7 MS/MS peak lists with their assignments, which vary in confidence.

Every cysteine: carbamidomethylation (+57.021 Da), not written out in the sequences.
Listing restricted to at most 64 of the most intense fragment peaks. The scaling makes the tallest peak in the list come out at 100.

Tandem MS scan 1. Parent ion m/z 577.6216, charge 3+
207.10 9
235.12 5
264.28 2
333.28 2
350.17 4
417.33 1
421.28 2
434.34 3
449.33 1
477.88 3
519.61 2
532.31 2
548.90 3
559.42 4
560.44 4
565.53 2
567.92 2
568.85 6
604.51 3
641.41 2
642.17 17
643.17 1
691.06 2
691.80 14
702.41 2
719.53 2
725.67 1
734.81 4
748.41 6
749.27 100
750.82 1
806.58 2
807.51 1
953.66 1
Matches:
#1 SFDVNK[Label:2H(4)]PGCEVDDLK[Label:2H(4)] | 0.75
#2 none of these | 0.25
Peak annotations: 749.27 is y13²⁺, 642.17 is y11²⁺, 691.80 is y12²⁺, 207.10 is a2, 235.12 is b2, 350.17 is b3, 734.81 is b13²⁺, 548.90 is y14³⁺

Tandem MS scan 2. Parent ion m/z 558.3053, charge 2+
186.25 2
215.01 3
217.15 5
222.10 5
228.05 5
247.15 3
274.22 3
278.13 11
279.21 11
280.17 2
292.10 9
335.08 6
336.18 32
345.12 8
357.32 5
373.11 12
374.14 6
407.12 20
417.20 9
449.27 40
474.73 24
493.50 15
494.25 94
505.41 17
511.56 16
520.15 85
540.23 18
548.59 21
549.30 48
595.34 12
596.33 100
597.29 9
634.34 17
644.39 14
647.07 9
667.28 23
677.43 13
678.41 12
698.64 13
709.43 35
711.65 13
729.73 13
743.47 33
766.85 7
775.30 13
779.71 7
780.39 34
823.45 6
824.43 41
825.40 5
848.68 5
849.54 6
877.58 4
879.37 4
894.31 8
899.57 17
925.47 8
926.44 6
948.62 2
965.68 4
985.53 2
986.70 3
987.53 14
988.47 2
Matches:
#1 GAYDIFLNAK[Label:2H(4)] | 0.99
Modifications: a SILAC label on K10
Theoretical neutral mass: 1114.5961 Da
Peak annotations: 596.33 is y5, 494.25 is y8²⁺, 520.15 is b5, 549.30 is prec-H2O²⁺, 824.43 is y7, 449.27 is y4, 709.43 is y6, 780.39 is b7, 336.18 is y3, 667.28 is b6, 407.12 is b4, 987.53 is y8, 597.29 is y5+i, 292.10 is b3, 894.31 is b8, 825.40 is y7+i, 222.10 is y2, 274.22 is b3-H2O, 988.47 is y8+i

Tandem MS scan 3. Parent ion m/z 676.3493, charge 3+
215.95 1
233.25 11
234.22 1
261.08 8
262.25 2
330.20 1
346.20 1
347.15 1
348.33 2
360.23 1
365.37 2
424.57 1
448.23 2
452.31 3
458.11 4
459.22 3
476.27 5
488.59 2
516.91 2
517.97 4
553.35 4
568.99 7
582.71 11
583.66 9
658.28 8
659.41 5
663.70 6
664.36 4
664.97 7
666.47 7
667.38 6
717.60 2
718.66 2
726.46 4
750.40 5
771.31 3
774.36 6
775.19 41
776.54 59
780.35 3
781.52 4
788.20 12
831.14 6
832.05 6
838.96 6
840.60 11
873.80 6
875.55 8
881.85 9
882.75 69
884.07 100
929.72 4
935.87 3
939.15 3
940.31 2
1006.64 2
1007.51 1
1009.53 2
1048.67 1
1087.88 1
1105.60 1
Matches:
#1 FLSQPFQVAEVFTGHMGK[Label:2H(4)] | 0.90
Modifications: a SILAC label on K18
Theoretical neutral mass: 2026.0284 Da
Peak annotations: 884.07 is y16²⁺, 776.54 is y14²⁺ or b14²⁺, 233.25 is a2, 840.60 is y15²⁺, 261.08 is b2, 781.52 is y7, 939.15 is b17²⁺, 348.33 is b3, 1009.53 is y9

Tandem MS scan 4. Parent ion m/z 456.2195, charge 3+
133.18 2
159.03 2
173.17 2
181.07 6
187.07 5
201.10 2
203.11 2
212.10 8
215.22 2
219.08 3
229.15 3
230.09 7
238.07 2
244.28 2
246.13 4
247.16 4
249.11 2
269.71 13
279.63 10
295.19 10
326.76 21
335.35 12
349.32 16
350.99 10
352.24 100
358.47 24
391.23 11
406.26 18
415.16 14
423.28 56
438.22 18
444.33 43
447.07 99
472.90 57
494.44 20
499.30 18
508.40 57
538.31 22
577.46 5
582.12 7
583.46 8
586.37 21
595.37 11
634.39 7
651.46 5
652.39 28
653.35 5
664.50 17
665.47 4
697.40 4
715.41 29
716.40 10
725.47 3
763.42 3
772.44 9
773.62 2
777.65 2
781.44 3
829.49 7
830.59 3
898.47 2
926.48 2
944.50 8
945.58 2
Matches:
#1 TTHFVEGGDAGNR[Label:13C(6)] | 0.99
Modifications: a heavy SILAC label on R13
Theoretical neutral mass: 1365.6369 Da
Peak annotations: 352.24 is y3, 508.40 is b10²⁺, 472.90 is b9²⁺, 423.28 is y4, 715.41 is b6, 652.39 is y7, 358.47 is b6²⁺, 538.31 is y5, 326.76 is y7²⁺, 586.37 is b5, 406.26 is y4-NH3 or b8-H2O²⁺, 499.30 is b10-H2O²⁺, 349.32 is b6-H2O²⁺, 415.16 is b8²⁺, 269.71 is y5²⁺, 595.37 is y6, 391.23 is y8²⁺, 295.19 is y2, 716.40 is b6+i, 772.44 is b7, 212.10 is y4²⁺, 944.50 is b9, 829.49 is b8, 634.39 is y7-H2O, 181.07 is y1, 653.35 is y7+i, 697.40 is b6-H2O, 763.42 is y8-H2O, 781.44 is y8, 830.59 is b8+i, 926.48 is b9-H2O, 945.58 is b9+i, 203.11 is b2, 773.62 is b7+i

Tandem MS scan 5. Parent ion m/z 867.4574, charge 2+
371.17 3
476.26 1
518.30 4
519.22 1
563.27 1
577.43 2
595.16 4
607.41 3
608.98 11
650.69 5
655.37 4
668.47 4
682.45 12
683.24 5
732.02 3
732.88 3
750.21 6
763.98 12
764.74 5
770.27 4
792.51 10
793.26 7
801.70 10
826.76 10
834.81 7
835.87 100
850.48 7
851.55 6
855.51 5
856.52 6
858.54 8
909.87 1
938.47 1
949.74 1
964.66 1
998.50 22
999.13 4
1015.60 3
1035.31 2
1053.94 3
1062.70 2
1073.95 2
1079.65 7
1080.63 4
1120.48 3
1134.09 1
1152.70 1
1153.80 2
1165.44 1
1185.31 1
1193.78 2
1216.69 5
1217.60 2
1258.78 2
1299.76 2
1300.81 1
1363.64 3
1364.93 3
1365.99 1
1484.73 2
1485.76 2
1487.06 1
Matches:
#1 SR[Label:13C(6)]PEFM[Oxidation]LPVHFYGK[Label:2H(4)] | 0.99
Modifications: a heavy SILAC label on R2, oxidation on M6 and a SILAC label on K14
Theoretical neutral mass: 1732.9004 Da
Peak annotations: 763.98 is b12²⁺, 682.45 is b11²⁺, 608.98 is b10²⁺, 792.51 is b13²⁺, 858.54 is prec-H2O²⁺, 1079.65 is b9, 1216.69 is b10, 855.51 is a7, 518.30 is y4, 655.37 is y5, 1080.63 is b9+i, 770.27 is b6, 371.17 is y3, 1363.64 is b11, 1217.60 is b10+i, 476.26 is b4, 519.22 is y4+i

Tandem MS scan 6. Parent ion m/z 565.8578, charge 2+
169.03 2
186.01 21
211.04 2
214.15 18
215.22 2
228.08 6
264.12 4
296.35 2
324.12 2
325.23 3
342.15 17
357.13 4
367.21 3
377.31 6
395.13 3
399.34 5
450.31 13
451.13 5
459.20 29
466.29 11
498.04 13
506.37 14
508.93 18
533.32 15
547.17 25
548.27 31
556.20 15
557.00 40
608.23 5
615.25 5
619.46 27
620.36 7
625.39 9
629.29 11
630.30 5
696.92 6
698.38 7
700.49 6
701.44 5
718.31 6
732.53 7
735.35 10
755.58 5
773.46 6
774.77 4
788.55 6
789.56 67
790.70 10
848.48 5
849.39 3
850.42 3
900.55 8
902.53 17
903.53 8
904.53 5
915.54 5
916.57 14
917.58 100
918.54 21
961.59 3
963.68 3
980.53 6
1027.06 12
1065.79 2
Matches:
#1 NVQGIIEILK[Label:2H(4)] | 0.99
Modifications: a SILAC label on K10
Theoretical neutral mass: 1129.7009 Da
Peak annotations: 917.58 is y8, 789.56 is y7, 557.00 is prec-H2O²⁺, 459.20 is y8²⁺, 619.46 is y5, 918.54 is y8+i, 186.01 is a2, 214.15 is b2, 508.93 is y9²⁺, 342.15 is b3, 506.37 is y4, 450.31 is y8-H2O²⁺, 790.70 is y7+i, 625.39 is b6, 900.55 is y8-NH3, 620.36 is y5+i, 732.53 is y6, 980.53 is b9, 377.31 is y3, 399.34 is b4, 264.12 is y2, 325.23 is b3-NH3, 324.12 is b3-H2O

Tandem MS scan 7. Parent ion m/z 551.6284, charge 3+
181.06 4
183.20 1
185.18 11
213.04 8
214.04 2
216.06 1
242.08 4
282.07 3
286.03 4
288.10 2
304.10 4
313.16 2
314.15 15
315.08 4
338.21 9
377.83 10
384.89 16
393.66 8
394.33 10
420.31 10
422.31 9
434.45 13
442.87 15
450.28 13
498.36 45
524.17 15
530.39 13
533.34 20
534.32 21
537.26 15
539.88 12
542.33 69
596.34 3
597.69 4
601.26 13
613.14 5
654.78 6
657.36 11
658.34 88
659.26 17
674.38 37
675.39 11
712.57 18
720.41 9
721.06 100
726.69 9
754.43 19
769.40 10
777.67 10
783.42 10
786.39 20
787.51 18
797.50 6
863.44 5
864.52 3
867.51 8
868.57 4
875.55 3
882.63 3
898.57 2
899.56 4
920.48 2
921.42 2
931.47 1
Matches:
#1 VIK[Label:2H(4)]DFM[Oxidation]IQGGDFTR[Label:13C(6)] | 0.99
Modifications: a SILAC label on K3, oxidation on M6 and a heavy SILAC label on R14
Theoretical neutral mass: 1651.8637 Da
Peak annotations: 721.06 is y12²⁺, 658.34 is y6, 498.36 is b8²⁺, 786.39 is y7, 754.43 is b6, 659.26 is y6+i, 384.89 is y7-H2O²⁺, 524.17 is y9²⁺, 434.45 is b7²⁺, 450.28 is y8²⁺, 601.26 is y5, 185.18 is a2, 777.67 is y13²⁺, 377.83 is b6²⁺, 213.04 is b2, 393.66 is y7²⁺, 867.51 is b7, 654.78 is y11²⁺, 613.14 is b11²⁺, 899.56 is y8, 868.57 is b7+i, 181.06 is y1, 282.07 is y2

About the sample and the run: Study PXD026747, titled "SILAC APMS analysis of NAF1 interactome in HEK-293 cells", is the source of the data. The sample was obtained from Homo sapiens. Affinity purification of GFP-tagged H/ACA RNP proteins (NAF1, NHP2, GAR1) from inducible HEK293 cells with SILAC labelling against control cells without the tagged protein. The aim is to map the interactome and the assembly intermediates of box H/ACA RNPs. Protease: trypsin. Which instrument? LTQ Orbitrap Elite. MS2 resolution: low (0.5 m/z tolerance).